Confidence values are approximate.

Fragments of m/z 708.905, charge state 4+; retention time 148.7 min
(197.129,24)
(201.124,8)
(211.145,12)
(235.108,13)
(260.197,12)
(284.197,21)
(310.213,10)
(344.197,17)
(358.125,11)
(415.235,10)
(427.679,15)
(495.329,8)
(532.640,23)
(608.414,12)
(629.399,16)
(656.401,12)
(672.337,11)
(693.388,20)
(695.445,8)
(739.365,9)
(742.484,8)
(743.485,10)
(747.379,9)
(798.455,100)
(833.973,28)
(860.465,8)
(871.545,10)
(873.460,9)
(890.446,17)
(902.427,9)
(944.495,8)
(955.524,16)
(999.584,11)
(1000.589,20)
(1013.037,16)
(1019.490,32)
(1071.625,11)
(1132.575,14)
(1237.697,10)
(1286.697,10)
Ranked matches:
- GKLPVISIDGWAPIVSAENKTPLGELK - good
Modifications: none; Chemical formula: C130H214N32O38; Calculated monoisotopic mass: 2831.5797 Da; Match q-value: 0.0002; Observed mass: 2831.591 Da
Fragment matches: {"PV internal": 197.13, "IS internal": 201.12, "LP internal": 211.15, "y2": 260.20, "LPV internal": 310.21, "b5": 495.33, "y15^3+": 532.64, "b6": 608.41, "y6": 656.40, "y13^2+": 693.39, "b7": 695.45, "y15^2+": 798.46, "y16^2+": 833.97, "y18^2+": 955.52, "y9": 999.58, "y19^2+": 1013.04, "b12": 1237.70, "y12": 1286.70}

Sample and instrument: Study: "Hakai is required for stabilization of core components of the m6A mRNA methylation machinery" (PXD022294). Taxonomy: Drosophila melanogaster. Digestion was done with trypsin. These are HCD spectra acquired on Q Exactive Plus.